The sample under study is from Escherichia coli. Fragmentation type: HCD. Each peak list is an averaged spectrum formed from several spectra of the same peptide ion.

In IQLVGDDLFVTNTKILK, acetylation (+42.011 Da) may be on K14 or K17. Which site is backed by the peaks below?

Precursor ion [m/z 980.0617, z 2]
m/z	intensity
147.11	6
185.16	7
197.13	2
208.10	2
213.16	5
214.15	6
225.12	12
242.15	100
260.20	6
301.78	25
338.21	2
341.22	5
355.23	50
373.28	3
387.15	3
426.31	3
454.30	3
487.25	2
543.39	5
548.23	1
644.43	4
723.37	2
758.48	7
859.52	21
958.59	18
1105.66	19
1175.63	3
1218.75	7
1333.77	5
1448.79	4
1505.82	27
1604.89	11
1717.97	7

Supporting ion data: y(1) at 147.11, y(2) at 260.20 and y(3) at 373.28. Fit: K14, not K17. So it is K14: IQLVGDDLFVTNTK[Acetyl]ILK.

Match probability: 99%
Assignments: {"b(2)": 242.15, "b(3)": 355.23, "y(13)": 1505.82, "y(7)": 859.52, "y(9)": 1105.66, "y(8)": 958.59, "b(2)-NH3": 225.12, "y(14)": 1604.89, "y(6)": 758.48, "y(15)": 1717.97, "y(10)": 1218.75, "LV-CO internal": 185.16, "a(2)": 214.15, "y(2)": 260.20, "y(1)": 147.11, "y(11)": 1333.77, "y(4)": 543.39, "QLV internal": 341.22, "LV internal": 213.16, "y(5)": 644.43, "y(12)": 1448.79, "a(4)": 426.31, "y(3)": 373.28, "VGDD internal": 387.15, "b(4)": 454.30, "b(3)-NH3": 338.21, "TNTK[Acetyl] internal": 487.25, "b(7)-H2O": 723.37}